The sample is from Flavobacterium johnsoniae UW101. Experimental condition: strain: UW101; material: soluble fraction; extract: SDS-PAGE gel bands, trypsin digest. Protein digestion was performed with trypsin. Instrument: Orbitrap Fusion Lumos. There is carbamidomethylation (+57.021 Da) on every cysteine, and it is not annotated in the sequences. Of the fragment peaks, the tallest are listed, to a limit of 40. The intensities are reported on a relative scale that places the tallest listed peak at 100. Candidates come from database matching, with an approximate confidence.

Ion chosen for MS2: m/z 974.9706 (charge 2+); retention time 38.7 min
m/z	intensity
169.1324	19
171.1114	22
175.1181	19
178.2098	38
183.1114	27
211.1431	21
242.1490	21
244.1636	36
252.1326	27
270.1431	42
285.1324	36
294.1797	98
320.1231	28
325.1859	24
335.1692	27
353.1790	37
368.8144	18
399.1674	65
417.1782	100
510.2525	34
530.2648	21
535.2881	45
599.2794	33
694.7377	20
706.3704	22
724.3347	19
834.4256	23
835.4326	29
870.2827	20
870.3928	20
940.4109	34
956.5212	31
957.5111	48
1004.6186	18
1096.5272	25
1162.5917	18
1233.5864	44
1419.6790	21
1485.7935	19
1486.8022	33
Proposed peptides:
- [Delta:H(2)C(2)]-VGSM[Oxidation]ISVHFDAGPVTDFK, 0.90
Mods: an acetaldehyde adduct on the N-terminus and oxidation on M4; Error: -6.9 ppm; Intensity explained: 55%; Bonds covered: 10 of 17; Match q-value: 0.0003; From protein: Glutamate-1-semialdehyde 2,1-aminomutase (hemL, A5FIM3); Measured neutral mass: 1947.927 Da
Ions assigned: b2 (183.11), a3 (242.15), b3-H2O (252.13), b3 (270.14), internal-HF (285.13), y2 (294.18), internal-AGPV (325.19), b4-CH4SO (353.18), b4-H2O (399.17), b4 (417.18), y4 (510.25), b5 (530.26), b6-H2O (599.28), y6 (706.37), y8 (834.43), y10 (1096.53), y11 (1233.59), y13 (1419.68)